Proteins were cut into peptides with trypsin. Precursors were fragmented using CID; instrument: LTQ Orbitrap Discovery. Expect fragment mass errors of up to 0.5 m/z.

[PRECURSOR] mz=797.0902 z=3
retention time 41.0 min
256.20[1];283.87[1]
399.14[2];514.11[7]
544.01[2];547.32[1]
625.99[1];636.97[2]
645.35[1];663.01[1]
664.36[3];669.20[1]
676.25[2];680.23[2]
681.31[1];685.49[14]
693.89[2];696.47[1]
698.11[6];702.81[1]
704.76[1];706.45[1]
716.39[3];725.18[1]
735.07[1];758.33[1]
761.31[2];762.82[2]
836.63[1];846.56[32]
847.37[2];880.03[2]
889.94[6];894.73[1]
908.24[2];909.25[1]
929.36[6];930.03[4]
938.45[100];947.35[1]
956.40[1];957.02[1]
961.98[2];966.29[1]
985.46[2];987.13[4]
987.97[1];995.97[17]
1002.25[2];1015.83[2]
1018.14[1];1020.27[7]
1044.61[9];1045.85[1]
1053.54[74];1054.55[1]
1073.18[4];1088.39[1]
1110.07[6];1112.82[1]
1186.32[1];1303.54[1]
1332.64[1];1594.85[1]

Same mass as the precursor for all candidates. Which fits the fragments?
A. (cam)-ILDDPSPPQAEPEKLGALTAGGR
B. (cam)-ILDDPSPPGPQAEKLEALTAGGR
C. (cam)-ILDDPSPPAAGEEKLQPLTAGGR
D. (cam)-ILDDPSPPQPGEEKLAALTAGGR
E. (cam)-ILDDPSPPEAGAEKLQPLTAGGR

Option D: (cam)-ILDDPSPPQPGEEKLAALTAGGR.

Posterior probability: 85%
Interpreted peaks: y19++ = 938.45 | y21++ = 1053.54 | y17++ = 846.56 | y20++ = 995.97 | y14++ = 685.49 | y21-H2O++ = 1044.61 | b4+ = 514.11 | b9+ = 1020.27 | b6+ = 698.11 | y22++ = 1110.07 | y19-H2O++ = 929.36 | y18++ = 889.94 | y20-H2O++ = 987.13 | y8+ = 716.39 | y20+++ = 664.36 | y14-H2O++ = 676.25